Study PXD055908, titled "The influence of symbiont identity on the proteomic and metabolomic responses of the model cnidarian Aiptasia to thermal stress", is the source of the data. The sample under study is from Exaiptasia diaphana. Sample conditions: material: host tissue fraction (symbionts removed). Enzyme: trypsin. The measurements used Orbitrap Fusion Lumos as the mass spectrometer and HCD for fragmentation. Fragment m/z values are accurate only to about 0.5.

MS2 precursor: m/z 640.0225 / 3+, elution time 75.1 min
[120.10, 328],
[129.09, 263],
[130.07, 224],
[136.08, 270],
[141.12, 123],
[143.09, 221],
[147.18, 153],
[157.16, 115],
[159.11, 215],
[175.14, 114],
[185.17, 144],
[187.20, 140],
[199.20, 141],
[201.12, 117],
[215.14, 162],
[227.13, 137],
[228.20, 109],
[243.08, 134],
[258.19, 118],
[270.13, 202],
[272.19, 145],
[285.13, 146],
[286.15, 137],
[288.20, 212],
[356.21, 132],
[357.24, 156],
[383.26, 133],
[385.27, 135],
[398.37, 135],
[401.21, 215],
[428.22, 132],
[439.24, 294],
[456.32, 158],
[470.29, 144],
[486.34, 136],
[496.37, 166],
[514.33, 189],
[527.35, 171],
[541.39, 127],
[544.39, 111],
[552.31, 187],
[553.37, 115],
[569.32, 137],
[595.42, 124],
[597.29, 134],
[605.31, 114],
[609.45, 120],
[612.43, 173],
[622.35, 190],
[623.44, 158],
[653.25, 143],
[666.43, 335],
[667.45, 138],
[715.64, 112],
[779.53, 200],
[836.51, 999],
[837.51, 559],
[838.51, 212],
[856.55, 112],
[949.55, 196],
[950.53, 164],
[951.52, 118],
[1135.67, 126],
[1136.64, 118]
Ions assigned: 147.18 [y1 +K] | 439.24 [y3 +YE] | 552.31 [y4 +I] | 666.43 [y5 +N] | 779.53 [y6 +L] | 836.51 [y7 +G] | 949.55 [y8 +L] | 1135.67 [y10 +DA] | 159.11 [b2 +GT] | 288.20 [b3 +E] | 401.21 [b4 +L] | 514.33 [b5 +L] | 129.09 [y1-18] | 258.19 [y2-18] | 141.12 [b2-18] | 270.13 [b3-18] | 383.26 [b4-18] | 486.34 [a5] | 136.08 [immonium Y] | 667.45 [y5 isotope] | 837.51 [y7 isotope]
Best hit: GTELLLGVDALGLNIYEK
Estimated probability: 99%
Also possible: nothing close
Mods: none; Elemental formula: C87H144N20O28; Monoisotopic mass: 1917.0459 Da; Explained intensity: 45%; Bond coverage: 12 of 17; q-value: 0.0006; From protein: FERM domain-containing protein (A0A913X903); Residues: 212-229